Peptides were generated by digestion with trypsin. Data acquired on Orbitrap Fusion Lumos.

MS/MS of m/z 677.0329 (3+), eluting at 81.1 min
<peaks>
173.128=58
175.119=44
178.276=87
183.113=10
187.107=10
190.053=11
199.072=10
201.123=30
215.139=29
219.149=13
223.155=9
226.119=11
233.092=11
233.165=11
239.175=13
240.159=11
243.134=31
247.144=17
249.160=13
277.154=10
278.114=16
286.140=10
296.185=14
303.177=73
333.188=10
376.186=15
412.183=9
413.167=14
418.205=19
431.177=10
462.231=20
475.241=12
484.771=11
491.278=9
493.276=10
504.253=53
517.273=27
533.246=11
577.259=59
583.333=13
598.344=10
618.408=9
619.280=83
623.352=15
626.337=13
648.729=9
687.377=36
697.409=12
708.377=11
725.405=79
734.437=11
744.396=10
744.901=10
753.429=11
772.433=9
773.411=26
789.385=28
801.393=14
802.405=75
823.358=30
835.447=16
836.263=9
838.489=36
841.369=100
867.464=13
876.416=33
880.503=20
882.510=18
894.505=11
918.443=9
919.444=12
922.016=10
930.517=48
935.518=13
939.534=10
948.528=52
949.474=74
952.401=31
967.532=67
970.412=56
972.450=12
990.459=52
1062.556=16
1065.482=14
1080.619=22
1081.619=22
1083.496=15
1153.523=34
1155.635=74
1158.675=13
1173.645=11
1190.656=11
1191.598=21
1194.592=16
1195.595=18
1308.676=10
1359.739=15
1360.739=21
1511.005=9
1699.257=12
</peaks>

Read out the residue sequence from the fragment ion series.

The precursor sits at m/z 677.0329 with charge 3+, so the neutral mass is 2028.077 Da.

y ladder, starting at 19.018 for water plus a proton, read from the C-terminus:
y1 175.119: +156.101 = R
y2 303.177: +128.058 = Q
y3 418.205: +115.028 = D
y4 517.273: +99.068 = V
y? 687.377: +170.104 = a gap that may be A + V, or G + L/I (this step gives no order)
y? 802.405: +115.028 = D
y? 949.474: +147.069 = F
y? 1062.556: +113.082 = L/I
y? 1191.598: +129.042 = E
From: last y ion; to: whole peptide (MH+); difference: 837.49 = a gap that this step does not resolve

b series, N-terminal end first, starting from the mass of a proton (1.007):
b? 626.337: +625.330 = a gap that this step does not resolve
b? 725.405: +99.068 = V
b? 838.489: +113.084 = L/I
b? 967.532: +129.043 = E
b? 1080.619: +113.087 = L/I

Result: [625.330 Da]VLELFD[170.104 Da]VDQR, incomplete where a mass is shown. L is written for L/I.

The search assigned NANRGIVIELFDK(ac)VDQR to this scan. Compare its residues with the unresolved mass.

625.330 = NANRGI (calculated 625.330)
170.104 = K(ac) (calculated 170.106)
Whole peptide: calculated 2028.075 Da, measured 2028.077.

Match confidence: 90%
Interpreted peaks: y1 (175.119); y2 (303.177); y3 (418.205); y4 (517.273); y5 (687.377); y6 (802.405); y7 (949.474); y7^2+ (475.241); y8 (1062.556); y9 (1191.598); b6 (626.337); b7 (725.405); b8 (838.489); b9 (967.532); b10 (1080.619); b7-NH3 (708.377); a6 (598.344); a7 (697.409); a9 (939.534); int LFD (376.186); b10 iso1 (1081.619)